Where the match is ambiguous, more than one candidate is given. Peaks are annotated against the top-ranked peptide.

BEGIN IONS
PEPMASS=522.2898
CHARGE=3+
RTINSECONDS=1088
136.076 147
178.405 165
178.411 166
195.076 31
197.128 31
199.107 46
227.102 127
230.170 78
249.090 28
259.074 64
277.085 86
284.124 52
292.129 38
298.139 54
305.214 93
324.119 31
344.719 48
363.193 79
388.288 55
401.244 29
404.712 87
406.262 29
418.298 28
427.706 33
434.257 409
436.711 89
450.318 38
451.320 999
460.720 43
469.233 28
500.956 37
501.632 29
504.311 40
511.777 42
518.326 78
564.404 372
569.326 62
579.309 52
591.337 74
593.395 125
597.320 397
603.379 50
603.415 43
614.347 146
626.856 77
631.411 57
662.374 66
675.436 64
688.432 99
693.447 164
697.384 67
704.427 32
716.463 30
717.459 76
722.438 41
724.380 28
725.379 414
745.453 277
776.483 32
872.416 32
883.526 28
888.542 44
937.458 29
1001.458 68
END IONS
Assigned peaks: 136.076 imm. Y, 249.090 internal M[Oxidation]E-CO, 259.074 internal M[Oxidation]E-H2O, 277.085 internal M[Oxidation]E, 292.129 internal YQ, 305.214 whole tag, 406.262 a1, 434.257 b1, 451.320 y1, 500.956 precursor-CH4SO+++, 564.404 y2, 569.326 a2, 579.309 b2-H2O, 597.320 b2, 675.436 y3-H2O, 693.447 y3, 697.384 a3, 725.379 b3, 776.483 y4-CH4SO, 872.416 b4, 937.458 b5-CH4SO, 1001.458 b5
Leading candidate: [TMTpro]-EYQM[Oxidation]ELK[TMTpro]
Est. probability: 99%
Chemical formula: C57[13C]14H115N11[15N]4O21S | Calculated mass: 1563.8464 Da | Error: +0.8 ppm | Share of listed intensity explained: 57% | Bond coverage: 6 of 6 | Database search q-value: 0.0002 | Organism: Homo sapiens | Observed mass: 1563.848 Da | Order not fixed by the main ion series: none

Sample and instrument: The sample was prepared from Homo sapiens. Protein digestion was performed with trypsin. How were the spectra acquired? On Orbitrap Fusion Lumos, using HCD.